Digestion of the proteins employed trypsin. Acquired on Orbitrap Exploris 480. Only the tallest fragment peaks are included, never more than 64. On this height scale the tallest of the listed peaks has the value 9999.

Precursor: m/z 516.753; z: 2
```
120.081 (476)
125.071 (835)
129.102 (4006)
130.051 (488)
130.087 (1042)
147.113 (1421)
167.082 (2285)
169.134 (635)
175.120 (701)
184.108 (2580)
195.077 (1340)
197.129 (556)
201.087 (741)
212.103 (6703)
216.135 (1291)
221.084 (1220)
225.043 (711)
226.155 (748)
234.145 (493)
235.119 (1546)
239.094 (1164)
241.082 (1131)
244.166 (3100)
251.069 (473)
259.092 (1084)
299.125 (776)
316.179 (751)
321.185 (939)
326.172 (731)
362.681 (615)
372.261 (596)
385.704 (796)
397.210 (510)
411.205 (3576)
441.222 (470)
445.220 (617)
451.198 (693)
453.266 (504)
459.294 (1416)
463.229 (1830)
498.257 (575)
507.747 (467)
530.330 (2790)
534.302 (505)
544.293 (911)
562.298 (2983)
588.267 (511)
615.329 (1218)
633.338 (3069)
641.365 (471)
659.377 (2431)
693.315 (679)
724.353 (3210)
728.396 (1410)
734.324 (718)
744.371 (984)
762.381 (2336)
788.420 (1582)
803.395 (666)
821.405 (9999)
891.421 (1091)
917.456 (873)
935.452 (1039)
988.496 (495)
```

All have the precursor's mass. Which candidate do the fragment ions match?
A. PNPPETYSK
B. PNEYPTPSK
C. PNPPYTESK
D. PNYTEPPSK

A (PNPPETYSK). Tally of matched b and y ions: 10 for A, 6 for B, 8 for C and 6 for D.

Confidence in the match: 99%
Identified fragments: 129.102 -> y(1)-H2O, 130.087 -> y(1)-NH3, 147.113 -> y(1), 184.108 -> a(2), 195.077 -> b(2)-NH3, 212.103 -> b(2), 216.135 -> y(2)-H2O, 234.145 -> y(2), 362.681 -> y(6) 2+, 397.210 -> y(3), 411.205 -> y(7) 2+, 498.257 -> y(4), 507.747 -> prec-H2O 2+, 588.267 -> int(PPETY), 724.353 -> y(6), 803.395 -> y(7)-H2O, 821.405 -> y(7), 935.452 -> y(8)